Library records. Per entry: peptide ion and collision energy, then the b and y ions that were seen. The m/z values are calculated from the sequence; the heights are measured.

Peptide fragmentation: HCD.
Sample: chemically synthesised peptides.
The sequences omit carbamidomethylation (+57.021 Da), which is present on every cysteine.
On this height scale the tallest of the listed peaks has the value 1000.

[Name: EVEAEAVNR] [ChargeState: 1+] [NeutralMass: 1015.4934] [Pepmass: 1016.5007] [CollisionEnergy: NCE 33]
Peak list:
175.119   722 [y(1)]
289.162   172 [y(2)]
358.161   182 [b(3)]
429.198   142 [b(4)]
459.267   1000 [y(4)]
558.241   314 [b(5)]
629.278   492 [b(6)]
659.347   851 [y(6)]
728.346   135 [b(7)]
887.458   280 [y(8)]

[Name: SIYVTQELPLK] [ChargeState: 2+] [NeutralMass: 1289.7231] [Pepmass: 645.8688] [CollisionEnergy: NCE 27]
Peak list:
147.113   708 [y(1)]
201.123   1000 [b(2)]
260.197   155 [y(2)]
357.250   534 [y(3)]
364.187   488 [b(3)]
414.745   72 [y(7)^2]
463.255   147 [b(4)]
470.334   140 [y(4)]
545.811   233 [y(9)^2]
564.303   101 [b(5)]
692.361   207 [b(6)]
727.435   224 [y(6)]
828.483   786 [y(7)]
927.551   383 [y(8)]
1090.614   507 [y(9)]

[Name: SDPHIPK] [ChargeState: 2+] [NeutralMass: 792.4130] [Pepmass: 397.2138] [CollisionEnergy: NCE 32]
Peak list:
147.113   208 [y(1)]
203.066   275 [b(2)]
244.166   645 [y(2)]
247.658   264 [y(4)^2]
296.184   1000 [y(5)^2]
300.119   13 [b(3)]
353.698   35 [y(6)^2]
357.250   293 [y(3)]
437.178   178 [b(4)]
494.309   150 [y(4)]
550.262   53 [b(5)]
591.361   302 [y(5)]
647.315   3 [b(6)]
706.388   8 [y(6)]

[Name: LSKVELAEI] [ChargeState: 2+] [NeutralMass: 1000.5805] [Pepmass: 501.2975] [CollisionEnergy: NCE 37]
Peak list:
132.102   1000 [y(1)]
201.123   102 [b(2)]
261.145   50 [y(2)]
279.168   15 [b(5)^2]
329.218   100 [b(3)]
332.182   19 [y(3)]
335.710   22 [b(6)^2]
428.287   177 [b(4)]
557.329   325 [b(5)]
670.413   224 [b(6)]
741.451   146 [b(7)]
801.472   29 [y(7)]
870.493   107 [b(8)]
888.504   42 [y(8)]

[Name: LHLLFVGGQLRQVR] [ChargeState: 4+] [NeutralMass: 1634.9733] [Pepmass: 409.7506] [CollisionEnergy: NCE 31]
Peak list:
175.119   79 [y(1)]
251.150   128 [b(2)]
274.187   12 [y(2)]
279.677   4 [y(4)^2]
336.219   14 [y(5)^2]
364.234   222 [b(3)]
400.248   27 [y(6)^2]
402.246   22 [y(3)]
428.759   63 [y(7)^2]
457.270   1000 [y(8)^2]
477.318   104 [b(4)]
506.804   238 [y(9)^2]
508.304   7 [y(13)^3]
558.347   24 [y(4)]
580.338   16 [y(10)^2]
624.387   114 [b(5)]
799.490   3 [y(6)]

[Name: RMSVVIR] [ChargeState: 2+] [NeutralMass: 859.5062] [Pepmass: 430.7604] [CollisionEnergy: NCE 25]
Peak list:
175.119   1000 [y(1)]
288.203   23 [y(2)]
375.181   21 [b(3)]
387.271   27 [y(3)]
474.249   199 [b(4)]
486.340   21 [y(4)]
573.318   780 [b(5)]
686.402   931 [b(6)]
704.412   567 [y(6)]

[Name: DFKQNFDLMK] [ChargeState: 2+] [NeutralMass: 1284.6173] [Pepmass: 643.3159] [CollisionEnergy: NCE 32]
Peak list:
147.113   1000 [y(1)]
263.103   109 [b(2)]
278.153   501 [y(2)]
384.191   119 [y(6)^2]
391.237   346 [y(3)]
448.201   53 [b(7)^2]
506.264   180 [y(4)]
512.268   840 [y(8)^2]
519.256   164 [b(4)]
585.802   499 [y(9)^2]
633.299   190 [b(5)]
653.333   177 [y(5)]
767.376   545 [y(6)]
780.367   82 [b(6)]
895.434   891 [y(7)]
1008.479   139 [b(8)]
1023.529   317 [y(8)]

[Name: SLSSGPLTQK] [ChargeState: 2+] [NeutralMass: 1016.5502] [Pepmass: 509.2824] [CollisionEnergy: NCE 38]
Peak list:
147.113   227 [y(1)]
201.123   819 [b(2)]
275.171   264 [y(2)]
288.155   96 [b(3)]
293.682   119 [y(5)^2]
322.192   39 [y(6)^2]
365.708   12 [y(7)^2]
375.187   6 [b(4)]
376.219   795 [y(3)]
432.209   8 [b(5)]
586.356   439 [y(5)]
643.377   592 [y(6)]
730.409   382 [y(7)]
817.441   1000 [y(8)]
930.525   10 [y(9)]